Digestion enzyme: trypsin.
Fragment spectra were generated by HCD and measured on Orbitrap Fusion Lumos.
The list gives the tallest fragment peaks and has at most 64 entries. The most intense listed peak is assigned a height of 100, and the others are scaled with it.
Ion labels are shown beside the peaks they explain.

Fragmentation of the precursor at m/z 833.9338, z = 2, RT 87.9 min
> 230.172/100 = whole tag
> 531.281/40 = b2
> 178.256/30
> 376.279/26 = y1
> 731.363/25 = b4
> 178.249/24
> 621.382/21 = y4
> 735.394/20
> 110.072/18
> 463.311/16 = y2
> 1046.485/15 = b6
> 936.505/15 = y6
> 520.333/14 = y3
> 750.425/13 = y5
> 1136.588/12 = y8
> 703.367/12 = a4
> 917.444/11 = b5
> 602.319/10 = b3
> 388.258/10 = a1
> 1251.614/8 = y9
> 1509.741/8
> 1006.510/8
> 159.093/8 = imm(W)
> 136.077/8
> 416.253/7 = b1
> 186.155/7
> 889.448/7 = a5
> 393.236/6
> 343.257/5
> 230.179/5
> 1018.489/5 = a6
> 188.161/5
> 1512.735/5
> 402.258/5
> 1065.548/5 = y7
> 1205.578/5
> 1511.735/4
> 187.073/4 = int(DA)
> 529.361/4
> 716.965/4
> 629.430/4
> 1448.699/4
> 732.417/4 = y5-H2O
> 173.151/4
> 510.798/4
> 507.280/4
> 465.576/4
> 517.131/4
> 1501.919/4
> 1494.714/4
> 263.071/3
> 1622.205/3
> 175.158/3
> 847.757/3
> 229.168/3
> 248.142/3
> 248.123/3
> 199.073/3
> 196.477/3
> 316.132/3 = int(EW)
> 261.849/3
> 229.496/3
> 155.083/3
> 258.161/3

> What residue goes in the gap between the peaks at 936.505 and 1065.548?
The residue mass of glutamate (E) is 129.043, which matches the gap of 129.043.

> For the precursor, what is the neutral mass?
The neutral mass is 1665.853 Da, from (m/z − 1.00728) × 2.

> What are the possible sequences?
[TMT6plex]-WDAEWETGSK[TMT6plex]
Probability: 0.99

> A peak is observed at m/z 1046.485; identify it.
For m/z 1046.485, the assignment is b6: the first 6 residues (WDAEWE), charge 1+.

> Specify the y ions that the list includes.
y1, y2, y3, y4, y5, y6, y7, y8 and y9.

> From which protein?
Chromosome partition protein Smc (smc, B8FRR8), residues 945 to 954.